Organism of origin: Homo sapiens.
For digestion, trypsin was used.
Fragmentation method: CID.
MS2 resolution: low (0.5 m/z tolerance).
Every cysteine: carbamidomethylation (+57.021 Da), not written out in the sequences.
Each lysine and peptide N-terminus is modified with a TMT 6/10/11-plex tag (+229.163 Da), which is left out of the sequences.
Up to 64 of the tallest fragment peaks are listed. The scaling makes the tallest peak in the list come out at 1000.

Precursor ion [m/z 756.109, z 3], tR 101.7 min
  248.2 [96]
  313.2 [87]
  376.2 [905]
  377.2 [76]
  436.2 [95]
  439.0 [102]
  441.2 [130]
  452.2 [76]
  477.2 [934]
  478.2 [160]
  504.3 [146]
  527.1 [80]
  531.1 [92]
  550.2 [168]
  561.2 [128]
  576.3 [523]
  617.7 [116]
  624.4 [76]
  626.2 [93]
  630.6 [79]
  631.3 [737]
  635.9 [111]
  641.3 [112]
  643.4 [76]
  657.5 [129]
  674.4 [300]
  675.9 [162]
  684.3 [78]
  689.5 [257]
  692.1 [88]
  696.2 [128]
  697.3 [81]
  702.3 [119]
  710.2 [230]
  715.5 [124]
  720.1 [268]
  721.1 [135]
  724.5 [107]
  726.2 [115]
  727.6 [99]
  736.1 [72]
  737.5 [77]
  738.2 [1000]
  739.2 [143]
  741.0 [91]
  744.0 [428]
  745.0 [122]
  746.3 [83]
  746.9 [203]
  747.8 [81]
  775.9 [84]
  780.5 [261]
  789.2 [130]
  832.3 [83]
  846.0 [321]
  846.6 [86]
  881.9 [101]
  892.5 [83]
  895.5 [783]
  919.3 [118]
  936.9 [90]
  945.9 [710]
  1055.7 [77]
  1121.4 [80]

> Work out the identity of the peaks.
376.2 y1
477.2 y2
576.3 y3
689.5 y4
775.9 y12 2+
531.1 b3
1121.4 b8
561.2 b8 2+
617.7 b9 2+
674.4 b10 2+
846.0 b13 2+
895.5 b14 2+
945.9 b15 2+
780.5 b12-H2O 2+
377.2 y1 13C
478.2 y2 13C

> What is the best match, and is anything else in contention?
SDVWSFGILLTELVTK - 99%

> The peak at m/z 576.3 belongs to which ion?
The ion observed at m/z 576.3 is y3. It represents the last 3 residues (VTK), charge 1+.

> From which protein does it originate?
Tyrosine-protein kinase Fyn (FYN, P06241), residues 447 to 462.